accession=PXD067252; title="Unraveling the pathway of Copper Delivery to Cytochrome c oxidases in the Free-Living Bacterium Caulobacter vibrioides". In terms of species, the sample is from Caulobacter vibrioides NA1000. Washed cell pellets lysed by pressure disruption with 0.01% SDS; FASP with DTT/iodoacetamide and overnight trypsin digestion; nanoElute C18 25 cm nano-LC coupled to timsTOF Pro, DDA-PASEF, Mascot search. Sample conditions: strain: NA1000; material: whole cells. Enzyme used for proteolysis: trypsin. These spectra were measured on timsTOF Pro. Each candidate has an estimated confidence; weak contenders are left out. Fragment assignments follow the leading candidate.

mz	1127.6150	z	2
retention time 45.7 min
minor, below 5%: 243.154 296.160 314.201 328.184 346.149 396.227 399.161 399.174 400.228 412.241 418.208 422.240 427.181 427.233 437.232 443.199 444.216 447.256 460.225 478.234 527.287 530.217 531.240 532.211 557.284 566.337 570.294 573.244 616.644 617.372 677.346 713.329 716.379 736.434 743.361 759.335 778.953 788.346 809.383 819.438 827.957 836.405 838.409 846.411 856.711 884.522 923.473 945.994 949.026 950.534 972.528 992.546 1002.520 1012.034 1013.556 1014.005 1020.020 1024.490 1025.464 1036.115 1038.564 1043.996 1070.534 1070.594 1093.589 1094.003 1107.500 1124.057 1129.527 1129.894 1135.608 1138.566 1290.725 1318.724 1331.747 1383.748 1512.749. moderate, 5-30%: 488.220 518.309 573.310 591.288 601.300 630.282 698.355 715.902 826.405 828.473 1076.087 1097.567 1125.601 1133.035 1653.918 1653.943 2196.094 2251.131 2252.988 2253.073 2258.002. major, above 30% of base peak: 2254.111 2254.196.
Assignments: 460.225 (a5) | 488.220 (b5) | 518.309 (y4) | 573.310 (a6) | 601.300 (b6) | 617.372 (y5) | 698.355 (b7) | 809.383 (b8-NH3) | 826.405 (b8) | 923.473 (b9) | 1093.589 (b11) | 1331.747 (y12) | 1653.918 (y15) | 2254.196 (precursor)
Candidate peptides:
#1 AMGVELPQPVAPVANYVPFVR (90%)
Chemical formula: C105H164N26O27S
Calculated monoisotopic mass: 2253.1980 Da
Explained intensity: 35%
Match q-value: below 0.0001